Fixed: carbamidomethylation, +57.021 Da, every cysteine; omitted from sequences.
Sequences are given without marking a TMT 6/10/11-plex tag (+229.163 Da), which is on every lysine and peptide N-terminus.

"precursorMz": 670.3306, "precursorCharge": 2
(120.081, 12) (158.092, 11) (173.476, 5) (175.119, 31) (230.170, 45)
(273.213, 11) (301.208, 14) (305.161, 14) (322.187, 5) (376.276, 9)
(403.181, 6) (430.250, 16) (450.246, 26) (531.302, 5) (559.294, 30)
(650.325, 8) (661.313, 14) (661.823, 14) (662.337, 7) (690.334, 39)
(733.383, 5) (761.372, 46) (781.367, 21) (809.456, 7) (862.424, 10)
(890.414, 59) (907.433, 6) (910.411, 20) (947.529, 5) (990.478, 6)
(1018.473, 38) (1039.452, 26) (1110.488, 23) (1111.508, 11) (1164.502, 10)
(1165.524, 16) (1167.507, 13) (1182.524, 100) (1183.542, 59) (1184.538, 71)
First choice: AEEMAEQFR (99%)
Elemental formula: C54[13C]4H91N14[15N]O19S
Theoretical neutral mass: 1338.6441 Da
Error: +1.9 ppm
Matched intensity: 59%
Bonds covered: 8 of 8
Protein match: Ribosomal protein S1 homologue (S1, Q70DX8)
Protein's organism: Chlamydomonas reinhardtii
Observed mass: 1338.647 Da
Stretches of unproven order: none
Explained peaks:
- y1, 175.119
- y2, 322.187
- y3, 450.246
- y5, 650.325
- y6, 781.367
- y7, 910.411
- y8, 1039.452
- b1, 301.208
- b2, 430.250
- b3, 559.294
- b4, 690.334
- b5, 761.372
- b6, 890.414
- b7, 1018.473
- y1-NH3, 158.092
- y2-NH3, 305.161
- a1, 273.213
- a3, 531.302
- a4, 662.337
- a6, 862.424
- a7, 990.478
- precursor-NH3 2+, 661.823
- immonium F, 120.081
- intact tag, 230.170

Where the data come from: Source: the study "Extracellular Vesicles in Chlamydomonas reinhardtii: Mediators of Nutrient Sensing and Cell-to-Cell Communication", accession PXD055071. Species: Chlamydomonas reinhardtii. Digestion protease: trypsin. Fragmentation was carried out by HCD, with Orbitrap Fusion as the instrument.